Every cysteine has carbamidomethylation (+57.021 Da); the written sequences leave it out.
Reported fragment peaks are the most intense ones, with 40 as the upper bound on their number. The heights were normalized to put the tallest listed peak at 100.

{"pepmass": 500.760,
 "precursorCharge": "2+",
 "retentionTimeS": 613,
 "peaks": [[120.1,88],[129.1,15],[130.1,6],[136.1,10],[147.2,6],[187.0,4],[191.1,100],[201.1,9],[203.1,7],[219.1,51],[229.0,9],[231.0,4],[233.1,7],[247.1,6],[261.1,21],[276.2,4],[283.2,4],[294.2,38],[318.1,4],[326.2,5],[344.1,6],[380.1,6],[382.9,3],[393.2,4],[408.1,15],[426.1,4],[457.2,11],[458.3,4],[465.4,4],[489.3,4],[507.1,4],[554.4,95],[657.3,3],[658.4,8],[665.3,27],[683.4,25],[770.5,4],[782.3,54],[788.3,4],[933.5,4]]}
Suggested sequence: AFVEPYFK (confidence 0.99)
Elemental formula: C51H69N9O12; Matched intensity: 79%; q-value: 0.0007; Order taken from the database: none
Explained peaks: 147.2 y1, 294.2 y2, 457.2 y3, 554.4 y4, 683.4 y5, 782.3 y6, 465.4 y7^2, 219.1 b2, 318.1 b3, 129.1 y1-H2O, 276.2 y2-H2O, 665.3 y5-H2O, 201.1 b2-H2O, 191.1 a2, 120.1 immonium F, 136.1 immonium Y, 458.3 y3+i

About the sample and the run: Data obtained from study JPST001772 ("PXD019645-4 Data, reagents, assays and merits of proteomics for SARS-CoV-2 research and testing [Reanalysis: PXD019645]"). Enzyme: trypsin. The instrument was Orbitrap Fusion Lumos. MS2 resolution: low (0.5 m/z tolerance).